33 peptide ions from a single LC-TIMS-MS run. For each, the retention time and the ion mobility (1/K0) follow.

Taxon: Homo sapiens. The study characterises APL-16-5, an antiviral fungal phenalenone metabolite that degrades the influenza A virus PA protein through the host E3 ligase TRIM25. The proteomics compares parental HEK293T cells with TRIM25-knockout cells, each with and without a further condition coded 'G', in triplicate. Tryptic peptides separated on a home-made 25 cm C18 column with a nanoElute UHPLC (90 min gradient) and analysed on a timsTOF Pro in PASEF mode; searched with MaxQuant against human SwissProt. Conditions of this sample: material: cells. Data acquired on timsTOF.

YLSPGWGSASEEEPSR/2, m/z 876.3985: 38.5 min, 1/K0 1.094
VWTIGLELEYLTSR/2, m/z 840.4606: 88.1 min, 1/K0 1.087
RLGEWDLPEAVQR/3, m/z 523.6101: 50.4 min, 1/K0 0.830
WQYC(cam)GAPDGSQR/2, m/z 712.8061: 24.0 min, 1/K0 0.968
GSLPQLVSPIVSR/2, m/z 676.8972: 61.3 min, 1/K0 0.967
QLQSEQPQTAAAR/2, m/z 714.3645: 10.5 min, 1/K0 0.981
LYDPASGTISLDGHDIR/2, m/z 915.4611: 49.4 min, 1/K0 1.126
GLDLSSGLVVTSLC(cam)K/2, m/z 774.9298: 68.6 min, 1/K0 1.049
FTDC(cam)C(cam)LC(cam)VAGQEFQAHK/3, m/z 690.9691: 43.2 min, 1/K0 0.940
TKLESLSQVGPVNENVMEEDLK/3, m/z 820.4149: 55.6 min, 1/K0 0.955
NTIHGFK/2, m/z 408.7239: 9.2 min, 1/K0 0.785
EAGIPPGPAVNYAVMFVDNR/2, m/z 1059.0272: 80.2 min, 1/K0 1.209
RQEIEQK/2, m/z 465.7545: 6.2 min, 1/K0 0.833
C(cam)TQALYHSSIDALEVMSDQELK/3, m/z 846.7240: 67.5 min, 1/K0 0.975
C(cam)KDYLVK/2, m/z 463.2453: 10.9 min, 1/K0 0.862
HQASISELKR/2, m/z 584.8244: 8.6 min, 1/K0 0.935
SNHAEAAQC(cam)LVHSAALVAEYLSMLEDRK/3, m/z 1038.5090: 86.1 min, 1/K0 1.250
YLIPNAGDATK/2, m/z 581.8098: 33.9 min, 1/K0 0.916
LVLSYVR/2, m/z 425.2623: 39.4 min, 1/K0 0.803
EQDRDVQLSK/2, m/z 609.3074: 8.3 min, 1/K0 0.924
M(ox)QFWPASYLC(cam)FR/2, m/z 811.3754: 79.4 min, 1/K0 1.067
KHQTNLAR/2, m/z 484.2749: 3.3 min, 1/K0 0.812
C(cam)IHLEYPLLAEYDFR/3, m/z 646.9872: 75.1 min, 1/K0 0.952
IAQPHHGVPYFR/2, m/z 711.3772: 21.6 min, 1/K0 1.012
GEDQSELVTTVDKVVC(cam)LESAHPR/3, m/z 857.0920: 65.4 min, 1/K0 1.079
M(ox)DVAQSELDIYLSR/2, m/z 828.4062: 59.8 min, 1/K0 1.088
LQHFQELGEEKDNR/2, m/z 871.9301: 16.6 min, 1/K0 1.117
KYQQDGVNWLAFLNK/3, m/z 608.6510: 73.7 min, 1/K0 0.875
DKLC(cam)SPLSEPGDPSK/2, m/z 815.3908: 26.9 min, 1/K0 1.046
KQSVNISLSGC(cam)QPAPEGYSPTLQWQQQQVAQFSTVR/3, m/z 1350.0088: 66.7 min, 1/K0 1.183
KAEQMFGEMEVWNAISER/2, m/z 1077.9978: 71.2 min, 1/K0 1.209
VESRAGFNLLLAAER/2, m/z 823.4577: 65.8 min, 1/K0 1.112
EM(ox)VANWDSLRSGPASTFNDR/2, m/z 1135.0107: 49.1 min, 1/K0 1.229